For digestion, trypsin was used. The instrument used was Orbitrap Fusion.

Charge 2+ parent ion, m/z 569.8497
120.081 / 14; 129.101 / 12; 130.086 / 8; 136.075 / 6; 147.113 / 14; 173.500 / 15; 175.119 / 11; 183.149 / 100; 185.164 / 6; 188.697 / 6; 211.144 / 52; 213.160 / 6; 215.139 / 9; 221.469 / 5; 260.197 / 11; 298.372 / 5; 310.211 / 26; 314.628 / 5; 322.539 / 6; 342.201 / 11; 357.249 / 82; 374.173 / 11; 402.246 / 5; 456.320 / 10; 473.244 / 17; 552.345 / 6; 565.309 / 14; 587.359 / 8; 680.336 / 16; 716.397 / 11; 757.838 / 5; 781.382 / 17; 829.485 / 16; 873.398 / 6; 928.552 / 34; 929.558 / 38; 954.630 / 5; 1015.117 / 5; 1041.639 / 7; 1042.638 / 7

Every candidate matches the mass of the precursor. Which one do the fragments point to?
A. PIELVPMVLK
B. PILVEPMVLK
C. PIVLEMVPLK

It is C, PIVLEMVPLK. Matching the b and y ions to the spectrum gives 7 for A, 8 for B and 12 for C.

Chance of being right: 99%
Marked peaks: 183.149: a2 | 357.249: y3 | 211.144: b2 | 929.558: y8 13C | 928.552: y8 | 310.211: b3 | 473.244: VLEM internal | 829.485: y7 | 147.113: y1 | 129.101: y1-H2O | 374.173: LEM internal | 260.197: y2 | 342.201: VLE internal | 716.397: y6 | 456.320: y4 | 130.086: y1-NH3 | 587.359: y5 | 1042.638: y9 13C | 1041.639: y9 | 213.160: IV internal | 185.164: IV-CO internal | 552.345: b5